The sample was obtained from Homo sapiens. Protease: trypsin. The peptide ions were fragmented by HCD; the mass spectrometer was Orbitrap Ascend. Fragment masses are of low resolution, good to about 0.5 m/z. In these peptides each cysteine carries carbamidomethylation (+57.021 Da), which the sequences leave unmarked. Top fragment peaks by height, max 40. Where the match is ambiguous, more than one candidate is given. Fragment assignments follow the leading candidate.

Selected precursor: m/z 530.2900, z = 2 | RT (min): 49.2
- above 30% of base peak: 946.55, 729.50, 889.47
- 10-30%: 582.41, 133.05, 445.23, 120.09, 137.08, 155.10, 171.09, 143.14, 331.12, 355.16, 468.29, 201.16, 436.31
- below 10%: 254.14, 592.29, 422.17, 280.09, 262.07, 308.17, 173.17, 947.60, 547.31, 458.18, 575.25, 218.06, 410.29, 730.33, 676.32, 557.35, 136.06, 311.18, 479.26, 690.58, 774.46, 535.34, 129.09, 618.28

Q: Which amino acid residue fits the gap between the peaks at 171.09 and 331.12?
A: The separation is 160.03, consistent with cysteine (C) with carbamidomethylation at residue mass 160.03.

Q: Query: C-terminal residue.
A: It is lysine (K).

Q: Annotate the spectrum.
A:
155.10: y1
254.14: y2
355.16: y3
468.29: y4
582.41: y5
729.50: y6
889.47: y7
445.23: y7++
946.55: y8
171.09: b2
331.12: b3
592.29: b5
137.08: y1-H2O
436.31: y7-H2O++
575.25: b5-NH3
143.14: a2
120.09: Imm-F
730.33: y6 13C
947.60: y8 13C

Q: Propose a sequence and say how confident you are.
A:
1. LGCFNLTVK(+8): firm, 99%

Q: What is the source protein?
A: Histone deacetylase 2 (HDAC2, Q92769), residues 272 to 280.